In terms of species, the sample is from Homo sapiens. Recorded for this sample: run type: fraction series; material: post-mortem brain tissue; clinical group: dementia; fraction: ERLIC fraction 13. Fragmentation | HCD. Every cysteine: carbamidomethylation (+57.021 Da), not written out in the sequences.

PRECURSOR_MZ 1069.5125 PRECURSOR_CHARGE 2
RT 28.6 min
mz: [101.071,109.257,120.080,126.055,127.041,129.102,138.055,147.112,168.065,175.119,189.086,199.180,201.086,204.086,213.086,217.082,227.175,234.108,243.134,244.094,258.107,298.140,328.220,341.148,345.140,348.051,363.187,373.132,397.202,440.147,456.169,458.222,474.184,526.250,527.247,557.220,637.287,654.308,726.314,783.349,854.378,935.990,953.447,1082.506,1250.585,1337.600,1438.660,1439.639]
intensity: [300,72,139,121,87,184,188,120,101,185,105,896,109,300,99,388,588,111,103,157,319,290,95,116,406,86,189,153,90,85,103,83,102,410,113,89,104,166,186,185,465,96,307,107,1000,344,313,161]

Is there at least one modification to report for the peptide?
Nope.

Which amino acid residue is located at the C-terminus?
Lysine (K)

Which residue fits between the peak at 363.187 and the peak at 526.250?
The residue matching the gap of 163.063 is tyrosine (Y), residue mass 163.063.

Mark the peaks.
1250.585 [y11], 199.180 [a2], 227.175 [b2], 854.378 [y7], 526.250 [y4], 345.140 [int TDQ], 217.082 [int TD], 1337.600 [y12], 258.107 [int QE], 1438.660 [y13], 953.447 [y8], 101.071 [imm. Q], 298.140 [int PAE], 363.187 [y3], 783.349 [y6], 129.102 [y1-H2O], 654.308 [y5], 244.094 [int DQ], 373.132 [int DQE], 147.112 [y1], 201.086 [int AE], 1082.506 [y9], 189.086 [int TS], 637.287 [y5-NH3], 474.184 [int TDQE], 328.220 [b3], 458.222 [int ITDQ]

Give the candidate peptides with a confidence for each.
#1 IITDQETSPAEVAEQYSEK [0.99]